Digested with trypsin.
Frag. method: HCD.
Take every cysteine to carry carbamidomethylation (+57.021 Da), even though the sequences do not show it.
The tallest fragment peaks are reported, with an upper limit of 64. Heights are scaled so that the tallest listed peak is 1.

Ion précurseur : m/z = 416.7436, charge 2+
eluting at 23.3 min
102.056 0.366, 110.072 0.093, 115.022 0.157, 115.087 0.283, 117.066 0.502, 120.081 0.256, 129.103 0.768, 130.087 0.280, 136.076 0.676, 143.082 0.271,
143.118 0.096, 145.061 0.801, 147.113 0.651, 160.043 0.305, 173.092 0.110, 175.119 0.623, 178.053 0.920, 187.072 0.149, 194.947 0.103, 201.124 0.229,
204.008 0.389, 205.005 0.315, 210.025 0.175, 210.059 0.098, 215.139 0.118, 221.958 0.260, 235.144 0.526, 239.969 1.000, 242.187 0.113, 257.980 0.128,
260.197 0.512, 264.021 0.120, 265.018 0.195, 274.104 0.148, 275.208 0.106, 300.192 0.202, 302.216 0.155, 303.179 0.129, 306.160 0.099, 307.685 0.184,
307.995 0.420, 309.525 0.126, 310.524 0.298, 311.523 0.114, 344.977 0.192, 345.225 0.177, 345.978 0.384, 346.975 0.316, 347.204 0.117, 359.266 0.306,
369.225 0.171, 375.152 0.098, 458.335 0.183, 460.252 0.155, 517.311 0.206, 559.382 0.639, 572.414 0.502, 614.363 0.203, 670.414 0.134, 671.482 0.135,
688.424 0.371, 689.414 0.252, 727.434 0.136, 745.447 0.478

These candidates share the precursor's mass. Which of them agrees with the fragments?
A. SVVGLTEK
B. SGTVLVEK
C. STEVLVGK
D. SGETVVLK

The answer is SGETVVLK, option D.

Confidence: secure
Fragment ions:
  147.113 y1+
  260.197 y2+
  359.266 y3+
  458.335 y4+
  559.382 y5+
  688.424 y6+
  745.447 y7+
  145.061 b2+
  274.104 b3+
  375.152 b4+
  129.103 y1-H2O+
  130.087 y1-NH3+
  242.187 y2-H2O+
  670.414 y6-H2O+
  727.434 y7-H2O+
  117.066 a2+
  300.192 int TVV
  102.056 immonium E